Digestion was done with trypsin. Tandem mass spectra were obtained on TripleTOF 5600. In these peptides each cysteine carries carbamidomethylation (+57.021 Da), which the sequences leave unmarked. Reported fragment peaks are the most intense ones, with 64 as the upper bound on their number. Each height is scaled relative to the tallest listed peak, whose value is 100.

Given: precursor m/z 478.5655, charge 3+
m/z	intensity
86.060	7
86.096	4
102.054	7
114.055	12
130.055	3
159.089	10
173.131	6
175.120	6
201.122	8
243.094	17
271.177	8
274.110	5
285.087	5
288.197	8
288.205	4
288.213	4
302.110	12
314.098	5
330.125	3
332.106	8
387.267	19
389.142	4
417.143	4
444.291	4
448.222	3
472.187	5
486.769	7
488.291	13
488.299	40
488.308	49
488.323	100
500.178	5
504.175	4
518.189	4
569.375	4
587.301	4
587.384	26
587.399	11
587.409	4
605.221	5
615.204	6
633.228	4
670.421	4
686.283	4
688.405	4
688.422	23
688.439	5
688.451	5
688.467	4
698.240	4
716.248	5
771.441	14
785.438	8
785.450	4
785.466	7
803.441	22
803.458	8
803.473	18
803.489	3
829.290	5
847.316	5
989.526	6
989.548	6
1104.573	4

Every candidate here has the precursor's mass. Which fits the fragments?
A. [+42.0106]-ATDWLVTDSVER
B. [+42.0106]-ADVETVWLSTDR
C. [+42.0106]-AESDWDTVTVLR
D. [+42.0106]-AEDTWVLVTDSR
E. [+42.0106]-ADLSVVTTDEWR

Answer C: [+42.0106]-AESDWDTVTVLR.

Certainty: 0.99
Fragment ions: [(488.323, "y4+"), (587.384, "y5+"), (387.267, "y3+"), (243.094, "b2+"), (114.055, "b1+"), (201.122, "int. TV"), (271.177, "y2-NH3+"), (803.458, "y7+"), (102.054, "imm. E"), (86.060, "a1+"), (486.769, "y8-NH3++"), (175.120, "y1+"), (173.131, "int. TV-CO"), (989.548, "y8+"), (688.439, "y6+"), (829.290, "b7-H2O+"), (847.316, "b7+"), (785.450, "y7-H2O+"), (417.143, "int. DWD"), (288.205, "y2+"), (518.189, "int. ESDW"), (569.375, "y5-H2O+"), (587.301, "y10-H2O++"), (86.096, "imm. L/I"), (504.175, "int. SDWD"), (1104.573, "y9+"), (670.421, "y6-H2O+"), (330.125, "b3+")]